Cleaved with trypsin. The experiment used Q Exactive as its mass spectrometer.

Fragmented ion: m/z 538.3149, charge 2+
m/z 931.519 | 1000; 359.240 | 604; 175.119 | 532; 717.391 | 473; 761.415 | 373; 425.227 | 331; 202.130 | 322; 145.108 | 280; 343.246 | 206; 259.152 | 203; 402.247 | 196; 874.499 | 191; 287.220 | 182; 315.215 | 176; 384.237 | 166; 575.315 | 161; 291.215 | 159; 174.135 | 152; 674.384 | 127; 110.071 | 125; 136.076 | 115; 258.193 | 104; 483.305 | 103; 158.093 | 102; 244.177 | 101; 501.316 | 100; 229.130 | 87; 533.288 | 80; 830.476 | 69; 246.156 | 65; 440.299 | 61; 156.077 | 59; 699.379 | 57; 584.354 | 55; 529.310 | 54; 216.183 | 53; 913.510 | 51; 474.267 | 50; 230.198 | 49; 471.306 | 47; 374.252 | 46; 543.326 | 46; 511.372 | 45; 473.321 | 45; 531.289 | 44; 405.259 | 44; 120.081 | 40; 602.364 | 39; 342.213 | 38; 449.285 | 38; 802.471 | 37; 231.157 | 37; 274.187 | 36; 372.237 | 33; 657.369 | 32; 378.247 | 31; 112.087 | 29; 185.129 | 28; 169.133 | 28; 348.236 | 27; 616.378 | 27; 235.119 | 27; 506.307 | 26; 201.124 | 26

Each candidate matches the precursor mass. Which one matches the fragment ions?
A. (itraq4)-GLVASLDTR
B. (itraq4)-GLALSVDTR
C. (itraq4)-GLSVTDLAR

C

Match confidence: very strong, 99%
Peak identities: 112.087 = immonium R-NH3 | 145.108 = tag ion | 158.093 = y1-NH3 | 174.135 = a1 | 175.119 = y1 | 185.129 = int. LA | 201.124 = int. LS | 202.130 = b1 | 229.130 = y2-NH3 | 246.156 = y2 | 287.220 = a2 | 315.215 = b2 | 342.213 = y3-NH3 | 359.240 = y3 | 374.252 = a3 | 384.237 = b3-H2O | 402.247 = b3 | 473.321 = a4 | 474.267 = y4 | 483.305 = b4-H2O | 501.316 = b4 | 529.310 = precursor-H2O++ | 575.315 = y5 | 584.354 = b5-H2O | 602.364 = b5 | 674.384 = y6 | 699.379 = b6-H2O | 717.391 = b6 | 761.415 = y7 | 830.476 = b7 | 874.499 = y8